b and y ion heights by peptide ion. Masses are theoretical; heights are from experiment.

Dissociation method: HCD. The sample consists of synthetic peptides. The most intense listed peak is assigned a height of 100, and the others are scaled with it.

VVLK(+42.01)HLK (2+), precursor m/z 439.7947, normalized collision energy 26
[
147.11|5 = y1;
199.14|30 = b2;
260.20|4 = y2;
312.23|1 = b3;
340.73|19 = y5²⁺;
390.26|22 = y6²⁺;
397.26|12 = y3;
567.36|19 = y4;
619.39|3 = b5;
680.45|100 = y5;
732.48|3 = b6;
779.51|20 = y6
]

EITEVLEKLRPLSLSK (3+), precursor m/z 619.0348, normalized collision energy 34
[
147.11|17 = y1;
234.14|22 = y2;
243.13|22 = b2;
344.18|4 = b3;
347.23|4 = y3;
400.75|1 = y7²⁺;
434.26|6 = y4;
457.30|4 = y8²⁺;
473.22|3 = b4;
521.34|13 = y9²⁺;
572.29|4 = b5;
585.86|19 = y10²⁺;
642.41|60 = y11²⁺;
644.40|15 = y6;
691.94|60 = y12²⁺;
756.46|33 = y13²⁺;
800.50|10 = y7;
806.99|100 = y14²⁺;
855.00|2 = b15²⁺;
863.53|2 = y15²⁺;
913.58|14 = y8;
1041.68|12 = y9;
1170.72|13 = y10;
1283.80|8 = y11;
1382.87|2 = y12
]

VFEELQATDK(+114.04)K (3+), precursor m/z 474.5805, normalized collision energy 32
[
147.11|17 = y1;
247.14|47 = b2;
303.17|4 = y4²⁺;
376.19|15 = b3;
389.25|31 = y2;
504.28|39 = y3;
505.23|33 = b4;
605.33|70 = y4;
618.31|14 = b5;
676.36|100 = y5;
804.42|20 = y6;
917.51|17 = y7;
1046.55|9 = y8
]

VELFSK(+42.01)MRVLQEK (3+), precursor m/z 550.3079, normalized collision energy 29
[
147.11|5 = y1;
229.12|42 = b2;
276.16|5 = y2;
342.20|4 = b3;
404.21|2 = y3;
452.26|1 = y7²⁺;
517.30|2 = y4;
537.31|3 = y8²⁺;
580.83|28 = y9²⁺;
616.37|1 = y5;
654.36|55 = y10²⁺;
710.90|100 = y11²⁺;
772.47|1 = y6;
775.42|34 = y12²⁺;
903.51|2 = y7;
1160.65|4 = y9
]

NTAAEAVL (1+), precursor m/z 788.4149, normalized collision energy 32
[
216.10|100 = b2;
287.14|55 = b3;
358.17|37 = b4;
487.21|28 = b5;
558.25|39 = b6
]

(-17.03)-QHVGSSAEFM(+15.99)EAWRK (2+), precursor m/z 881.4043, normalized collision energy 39
[
147.11|1 = y1;
249.10|100 = b2;
303.21|3 = y2;
348.17|15 = b3;
405.19|11 = b4;
489.29|2 = y3;
492.22|4 = b5;
560.33|7 = y4;
579.25|2 = b6;
650.29|1 = b7;
689.37|3 = y5;
779.33|2 = b8;
983.48|1 = y7;
1270.59|1 = y10;
1414.64|2 = y12
]

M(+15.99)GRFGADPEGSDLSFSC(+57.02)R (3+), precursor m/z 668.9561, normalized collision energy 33
[
175.12|15 = y1;
335.15|6 = y2;
376.16|14 = b7²⁺;
422.18|24 = y3;
424.69|9 = b8²⁺;
489.21|7 = b9²⁺;
508.23|2 = b4;
561.24|2 = b11²⁺;
565.26|4 = b5;
569.25|40 = y4;
618.75|11 = b12²⁺;
627.77|4 = y11²⁺;
636.29|16 = b6;
656.28|93 = y5;
751.32|100 = b7;
769.37|34 = y6;
848.37|3 = b8;
884.39|21 = y7;
971.43|15 = y8;
977.41|10 = b9;
1028.45|39 = y9;
1034.44|3 = b10;
1121.47|4 = b11;
1157.49|8 = y10;
1236.49|11 = b12;
1254.54|6 = y11
]

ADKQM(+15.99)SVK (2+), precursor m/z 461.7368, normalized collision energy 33
[
147.11|100 = y1;
187.07|24 = b2;
246.18|19 = y2;
315.17|8 = b3;
333.21|22 = y3;
339.15|8 = b6²⁺;
368.70|68 = y6²⁺;
426.22|58 = y7²⁺;
443.22|17 = b4;
480.25|32 = y4;
608.31|58 = y5;
677.29|15 = b6;
736.40|27 = y6;
776.36|4 = b7;
851.43|11 = y7
]

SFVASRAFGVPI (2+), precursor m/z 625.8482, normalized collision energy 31
[
229.15|100 = y2;
235.11|7 = b2;
334.18|2 = b3;
846.48|2 = y8;
866.45|2 = b8;
917.52|6 = y9;
923.47|8 = b9;
1016.59|4 = y10;
1022.54|44 = b10
]

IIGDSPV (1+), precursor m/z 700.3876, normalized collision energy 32
[
215.14|100 = y2;
227.18|22 = b2;
284.20|6 = b3;
302.17|25 = y3;
399.22|4 = b4;
474.22|2 = y5;
486.26|12 = b5;
583.31|4 = b6;
587.30|6 = y6
]

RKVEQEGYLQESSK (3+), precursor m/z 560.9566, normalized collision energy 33
[
147.11|16 = y1;
234.14|17 = y2;
257.16|5 = b4²⁺;
285.20|5 = b2;
321.18|40 = y3;
346.18|13 = y6²⁺;
384.27|12 = b3;
385.71|18 = b6²⁺;
414.22|21 = b7²⁺;
427.72|6 = y7²⁺;
450.22|42 = y4;
495.75|19 = b8²⁺;
513.31|30 = b4;
552.30|13 = b9²⁺;
578.28|66 = y5;
616.33|10 = b10²⁺;
641.37|22 = b5;
680.85|8 = b11²⁺;
691.36|100 = y6;
724.36|2 = b12²⁺;
770.42|15 = b6;
827.44|29 = b7;
854.43|34 = y7;
911.45|81 = y8;
990.50|21 = b8;
1040.49|23 = y9;
1103.58|7 = b9
]